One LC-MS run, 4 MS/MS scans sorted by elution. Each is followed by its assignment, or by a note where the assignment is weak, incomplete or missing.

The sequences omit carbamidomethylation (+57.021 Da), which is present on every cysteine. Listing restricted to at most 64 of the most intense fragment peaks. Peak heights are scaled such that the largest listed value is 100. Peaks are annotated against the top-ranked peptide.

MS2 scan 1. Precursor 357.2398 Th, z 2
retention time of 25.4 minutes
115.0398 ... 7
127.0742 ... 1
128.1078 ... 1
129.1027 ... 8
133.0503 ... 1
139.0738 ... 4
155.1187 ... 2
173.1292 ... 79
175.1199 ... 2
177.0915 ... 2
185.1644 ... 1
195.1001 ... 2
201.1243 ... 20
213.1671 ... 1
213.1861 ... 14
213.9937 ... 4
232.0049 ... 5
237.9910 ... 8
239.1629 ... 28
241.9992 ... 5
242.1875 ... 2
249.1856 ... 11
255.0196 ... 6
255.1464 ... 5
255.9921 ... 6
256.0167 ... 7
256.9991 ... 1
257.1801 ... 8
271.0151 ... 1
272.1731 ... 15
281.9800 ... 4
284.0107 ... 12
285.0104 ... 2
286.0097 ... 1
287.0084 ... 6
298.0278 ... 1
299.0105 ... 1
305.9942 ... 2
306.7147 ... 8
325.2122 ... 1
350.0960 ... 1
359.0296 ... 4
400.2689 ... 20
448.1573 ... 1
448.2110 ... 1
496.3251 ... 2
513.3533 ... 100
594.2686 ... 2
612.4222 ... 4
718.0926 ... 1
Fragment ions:
513.3533 y4
173.1292 a2
201.1243 b2
400.2689 y3
272.1731 y2
306.7147 y5^2
257.1801 y4^2
255.1464 y2-NH3
612.4222 y5
175.1199 y1
242.1875 int. LK
496.3251 y4-NH3
Peptide call: TVLKPR
Match confidence: fair, 75%
Runners-up: TVIKPR, speculative, 20%
Mass alone cannot separate the I and L versions.

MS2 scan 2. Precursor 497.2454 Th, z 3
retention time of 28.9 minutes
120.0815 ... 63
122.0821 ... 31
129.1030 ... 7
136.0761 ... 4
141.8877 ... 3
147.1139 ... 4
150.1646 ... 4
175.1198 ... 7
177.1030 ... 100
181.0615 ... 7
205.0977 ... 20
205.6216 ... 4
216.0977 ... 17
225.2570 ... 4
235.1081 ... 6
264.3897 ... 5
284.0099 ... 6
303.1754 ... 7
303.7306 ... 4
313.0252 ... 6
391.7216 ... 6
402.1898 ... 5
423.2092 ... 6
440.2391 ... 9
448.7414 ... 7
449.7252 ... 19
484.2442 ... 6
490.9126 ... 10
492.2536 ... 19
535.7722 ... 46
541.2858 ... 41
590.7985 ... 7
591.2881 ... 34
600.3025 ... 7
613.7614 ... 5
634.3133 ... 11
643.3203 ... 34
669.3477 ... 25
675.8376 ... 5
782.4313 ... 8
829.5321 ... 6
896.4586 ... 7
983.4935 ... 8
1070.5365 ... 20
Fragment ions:
177.1030 a2
120.0815 immonium F
535.7722 y9^2
541.2858 y4
591.2881 y10-NH3^2
643.3203 y11^2
669.3477 y5
205.0977 b2
1070.5365 y9
492.2536 y8^2
216.0977 int. SQ
634.3133 y11-H2O^2
440.2391 y3
782.4313 y6
983.4935 y8
896.4586 y7
175.1198 y1
448.7414 y7^2
590.7985 y10-H2O^2
303.1754 y2
423.2092 y3-NH3
235.1081 int. FS
391.7216 y6^2
Peptide call: GFSQSSNLQTHQR
Match confidence: firm, 99%
Runners-up: -

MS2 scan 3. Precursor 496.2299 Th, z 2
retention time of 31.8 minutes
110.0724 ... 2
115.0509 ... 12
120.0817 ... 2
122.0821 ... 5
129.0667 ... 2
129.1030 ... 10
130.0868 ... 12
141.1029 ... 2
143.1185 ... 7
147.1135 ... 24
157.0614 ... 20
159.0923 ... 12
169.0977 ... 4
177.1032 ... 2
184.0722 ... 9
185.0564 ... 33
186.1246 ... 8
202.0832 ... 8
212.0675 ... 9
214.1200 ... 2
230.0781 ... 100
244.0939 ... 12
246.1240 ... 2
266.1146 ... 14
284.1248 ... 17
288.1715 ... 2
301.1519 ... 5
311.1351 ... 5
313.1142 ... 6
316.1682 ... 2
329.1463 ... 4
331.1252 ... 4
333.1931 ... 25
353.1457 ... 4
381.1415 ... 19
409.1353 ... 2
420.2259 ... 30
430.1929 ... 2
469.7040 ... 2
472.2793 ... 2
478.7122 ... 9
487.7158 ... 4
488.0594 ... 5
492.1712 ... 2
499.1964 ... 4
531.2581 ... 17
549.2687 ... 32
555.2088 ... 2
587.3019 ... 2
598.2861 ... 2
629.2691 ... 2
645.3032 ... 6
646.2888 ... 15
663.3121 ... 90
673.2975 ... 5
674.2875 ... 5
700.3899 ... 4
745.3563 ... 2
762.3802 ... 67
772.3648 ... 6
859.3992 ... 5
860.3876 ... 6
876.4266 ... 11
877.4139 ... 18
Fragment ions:
230.0781 b2
663.3121 y5
762.3802 y6
549.2687 y4
420.2259 y3
333.1931 y2
147.1135 y1
531.2581 y4-H2O
646.2888 y5-NH3
130.0868 y1-NH3
159.0923 immonium W
244.0939 int. NE
876.4266 y7
129.1030 y1-H2O
212.0675 b2-H2O
202.0832 a2
186.1246 int. NV-CO
313.1142 int. NES-H2O
645.3032 y5-H2O
301.1519 a3
859.3992 y7-NH3
311.1351 b3-H2O
331.1252 int. NES
487.7158 precursor-NH3^2
329.1463 b3
214.1200 int. NV
430.1929 int. VNES
555.2088 b5-NH3
316.1682 y2-NH3
745.3563 y6-NH3
Peptide call: N[Deamidated]NVNESWK
Match confidence: fair, 65%
Runners-up: NN[Deamidated]VNESWK, speculative, 35%
The peaks do not settle the modification site.

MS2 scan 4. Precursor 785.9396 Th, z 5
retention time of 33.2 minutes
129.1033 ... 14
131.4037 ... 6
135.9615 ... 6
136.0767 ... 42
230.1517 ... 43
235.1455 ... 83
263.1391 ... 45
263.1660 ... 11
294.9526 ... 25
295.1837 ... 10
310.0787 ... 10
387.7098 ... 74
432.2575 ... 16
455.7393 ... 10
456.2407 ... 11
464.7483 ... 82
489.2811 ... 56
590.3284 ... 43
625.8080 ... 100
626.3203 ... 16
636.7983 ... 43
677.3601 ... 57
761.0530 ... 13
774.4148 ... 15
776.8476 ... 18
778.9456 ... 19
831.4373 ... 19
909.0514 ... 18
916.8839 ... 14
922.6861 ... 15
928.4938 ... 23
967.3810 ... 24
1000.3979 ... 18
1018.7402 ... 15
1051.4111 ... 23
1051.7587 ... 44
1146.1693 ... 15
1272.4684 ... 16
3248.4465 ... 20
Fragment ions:
235.1455 a2
464.7483 y10^2
387.7098 y8^2
677.3601 y7
489.2811 y5
263.1391 b2
590.3284 y6
230.1517 int. TK
136.0767 immonium Y
928.4938 y10
831.4373 y9
432.2575 y4
774.4148 y8
456.2407 y10-NH3^2
455.7393 y10-H2O^2
Peptide call: YVTKPNSDDEDDGDEKEDDEEDKDDVPGPSTGGSLR
Match confidence: tentative, 60%
Runners-up: -

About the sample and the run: Sample organism: Homo sapiens. Peptides were produced with trypsin as the protease. These are HCD spectra.